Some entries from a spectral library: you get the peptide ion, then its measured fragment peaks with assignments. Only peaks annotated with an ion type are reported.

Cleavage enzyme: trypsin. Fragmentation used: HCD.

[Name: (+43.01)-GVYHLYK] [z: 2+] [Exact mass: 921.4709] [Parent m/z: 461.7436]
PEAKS
101.034/11 [b1+]
110.071/51 [Imm-H]
129.102/100 [y1-H2O+]
130.086/37 [y1-NH3+]
136.076/82 [Imm-Y]
147.113/48 [y1+]
172.108/5 [a2+]
200.104/7 [b2+]
223.155/13 [int HL-CO]
249.160/8 [int LY-CO]
251.150/34 [int HL]
273.135/9 [int YH-CO]
277.154/3 [int LY]
280.663/14 [y4++]
292.167/4 [y2-H2O+]
301.130/59 [int YH]
310.176/33 [y2+]
362.195/26 [y5++]
363.167/3 [b3+]
400.197/7 [int VYH]
411.729/4 [y6++]
414.214/65 [int YHL]
423.260/30 [y3+]
453.230/6 [p-NH3++]
472.231/7 [a4+]
500.226/26 [b4+]
513.284/4 [int VYHL]
542.310/11 [y4-H2O+]
560.319/28 [y4+]
577.277/9 [int YHLY]
613.310/5 [b5+]
723.383/55 [y5+]
822.454/2 [y6+]
Assignment confidence: very likely, 85%

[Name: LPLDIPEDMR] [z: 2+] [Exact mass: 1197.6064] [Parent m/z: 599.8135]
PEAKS
102.055/20 [Imm-E]
104.053/18 [Imm-M]
158.092/6 [y1-NH3+]
175.119/42 [y1+]
183.149/57 [a2+]
211.144/35 [b2+]
306.160/63 [y2+]
326.171/63 [int PLD]
342.130/5 [int PED]
342.202/7 [int LDI]
411.260/16 [a4+]
421.187/6 [y3+]
439.256/32 [b4+]
543.269/13 [y9++]
630.253/8 [y5-NH3+]
647.282/100 [y5+]
760.365/45 [y6+]
875.393/65 [y7+]
988.478/53 [y8+]
1085.531/18 [y9+]
Assignment confidence: near certain, 99%

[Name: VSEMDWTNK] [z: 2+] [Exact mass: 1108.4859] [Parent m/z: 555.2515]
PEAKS
102.055/24 [Imm-E]
104.053/8 [Imm-M]
129.102/34 [y1-H2O+]
130.086/7 [y1-NH3+]
147.113/15 [y1+]
159.092/27 [Imm-W]
159.113/79 [a2+]
169.098/26 [b2-H2O+]
187.108/45 [b2+]
189.087/16 [int SE-CO]
199.071/7 [int SE-H2O]
217.082/31 [int SE]
243.144/6 [y2-H2O+]
244.129/7 [y2-NH3+]
261.156/43 [y2+]
274.120/6 [int DW-CO]
298.140/33 [b3-H2O+]
302.113/17 [int DW]
316.151/8 [b3+]
345.176/9 [y3-NH3+]
362.203/59 [y3+]
433.155/7 [int MDW]
463.150/18 [int SEMD]
530.274/5 [y4-H2O+]
534.203/8 [int MDWT]
548.284/46 [y4+]
663.310/50 [y5+]
794.351/52 [y6+]
905.382/12 [y7-H2O+]
923.391/42 [y7+]
992.414/13 [y8-H2O+]
1010.427/100 [y8+]
Assignment confidence: near certain, 99%

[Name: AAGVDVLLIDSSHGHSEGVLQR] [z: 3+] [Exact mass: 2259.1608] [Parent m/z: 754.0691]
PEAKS
101.071/50 [Imm-Q]
102.055/66 [Imm-E]
110.071/100 [Imm-H]
115.087/36 [a2+]
143.082/38 [b2+]
175.119/42 [y1+]
200.104/38 [b3+]
228.134/25 [int AGV]
271.176/33 [a4+]
272.125/21 [int GVD]
299.171/12 [b4+]
328.187/28 [int DVL]
343.160/24 [int AGVD]
414.199/15 [b5+]
560.286/21 [y10++]
647.318/28 [y12++]
704.830/35 [y13++]
761.372/23 [y14++]
788.426/26 [y7+]
817.915/90 [y15++]
874.460/64 [y16++]
923.993/16 [y17++]
925.494/13 [y8+]
981.508/30 [y18++]
982.510/53 [y9+]
1119.570/15 [y10+]
1408.650/23 [y13+]
1521.746/15 [y14+]
Assignment confidence: very likely, 90%

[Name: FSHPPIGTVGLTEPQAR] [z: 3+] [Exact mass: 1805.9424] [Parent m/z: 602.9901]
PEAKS
101.071/9 [Imm-Q]
102.055/12 [Imm-E]
110.071/79 [Imm-H]
120.081/32 [Imm-F]
129.102/28 [int VG-CO]
143.118/57 [int IG-CO]
157.098/5 [int VG]
158.093/7 [y1-NH3+]
159.077/4 [int GT]
171.113/15 [int IG]
173.129/9 [int TV-CO]
175.119/38 [y1+]
187.144/24 [int LT-CO]
197.129/7 [int LT-H2O]
201.124/5 [int TV]
203.103/8 [int TE-CO]
207.113/18 [a2+]
213.088/4 [int TE-H2O]
215.139/9 [int LT]
225.098/5 [int SH]
226.119/8 [int PQ]
231.098/7 [int TE]
235.108/26 [b2+]
236.137/14 [y4++]
240.135/4 [int GTV-H2O]
246.157/5 [y2+]
254.150/12 [int IGT-H2O]
258.145/4 [int GTV]
272.160/7 [int IGT]
308.198/4 [int PPI]
354.156/6 [b3-H2O+]
365.219/5 [int PPIG]
372.167/11 [b3+]
410.210/6 [b8-H2O++]
454.241/12 [y4-NH3+]
466.271/5 [int PPIGT]
471.268/100 [y4+]
582.302/5 [y5-H2O+]
600.311/22 [y5+]
679.357/7 [b6+]
701.359/67 [y6+]
736.380/6 [b7+]
814.442/12 [y7+]
819.416/26 [b8-H2O+]
837.427/15 [b8+]
853.455/8 [y8-H2O+]
871.469/56 [y8+]
975.506/6 [b10-H2O+]
993.517/24 [b10+]
Assignment confidence: near certain, 99%

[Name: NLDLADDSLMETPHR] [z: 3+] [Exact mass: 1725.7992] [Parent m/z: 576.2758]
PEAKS
102.055/4 [Imm-E]
104.053/32 [Imm-M]
110.071/100 [Imm-H]
159.077/3 [int AD-CO]
175.119/13 [y1+]
183.113/11 [int SL-H2O]
187.072/18 [int AD]
200.140/49 [a2+]
201.124/29 [int SL]
205.119/3 [y3++]
211.108/6 [b2-NH3+]
228.135/17 [b2+]
229.119/13 [int LD]
300.083/3 [int DDS-H2O]
302.099/3 [int ADD]
312.179/4 [y2+]
318.094/5 [int DDS]
343.161/6 [b3+]
392.204/4 [y3-NH3+]
409.231/21 [y3+]
415.184/3 [int DLAD]
510.279/19 [y4+]
527.279/3 [b5+]
621.310/4 [y5-H2O+]
639.322/27 [y5+]
770.363/38 [y6+]
883.445/12 [y7+]
970.477/11 [y8+]
1085.507/11 [y9+]
1200.527/10 [y10+]
1271.569/7 [y11+]
Assignment confidence: near certain, 99%